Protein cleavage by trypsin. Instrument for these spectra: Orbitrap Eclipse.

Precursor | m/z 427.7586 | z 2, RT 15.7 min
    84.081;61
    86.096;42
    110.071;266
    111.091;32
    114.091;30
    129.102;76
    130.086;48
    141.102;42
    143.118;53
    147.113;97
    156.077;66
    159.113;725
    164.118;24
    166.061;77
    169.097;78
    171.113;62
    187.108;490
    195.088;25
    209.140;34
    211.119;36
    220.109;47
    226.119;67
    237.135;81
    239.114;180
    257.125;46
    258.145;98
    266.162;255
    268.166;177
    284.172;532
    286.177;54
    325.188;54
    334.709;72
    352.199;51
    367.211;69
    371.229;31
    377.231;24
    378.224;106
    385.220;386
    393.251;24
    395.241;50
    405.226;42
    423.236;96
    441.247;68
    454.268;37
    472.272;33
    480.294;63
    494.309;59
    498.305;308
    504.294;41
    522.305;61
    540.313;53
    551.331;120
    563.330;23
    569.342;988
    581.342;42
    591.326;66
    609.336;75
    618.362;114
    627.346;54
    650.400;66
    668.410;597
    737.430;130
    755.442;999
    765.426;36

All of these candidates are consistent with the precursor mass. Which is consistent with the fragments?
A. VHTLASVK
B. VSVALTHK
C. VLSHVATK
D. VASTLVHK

B
b and y ions with a match: 6 for A, 11 for B, 3 for C and 7 for D.

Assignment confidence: 0.99
Assigned peaks:
m/z 84.08: immonium K-NH3
m/z 86.10: immonium L/I
m/z 110.07: immonium H
m/z 129.10: y1-H2O
m/z 130.09: y1-NH3
m/z 143.12: VA-CO internal
m/z 147.11: y1
m/z 159.11: a2
m/z 169.10: b2-H2O
m/z 171.11: VA internal
m/z 187.11: b2
m/z 211.12: TH-CO internal
m/z 239.11: TH internal
m/z 258.15: SVA internal
m/z 266.16: y2-H2O
m/z 268.17: b3-H2O
m/z 284.17: y2
m/z 286.18: b3
m/z 334.71: y6^2
m/z 352.20: LTH internal
m/z 367.21: y3-H2O
m/z 371.23: SVAL internal
m/z 378.22: y7^2
m/z 385.22: y3
m/z 423.24: ALTH internal
m/z 480.29: y4-H2O
m/z 498.31: y4
m/z 551.33: y5-H2O
m/z 569.34: y5
m/z 650.40: y6-H2O
m/z 668.41: y6
m/z 737.43: y7-H2O
m/z 755.44: y7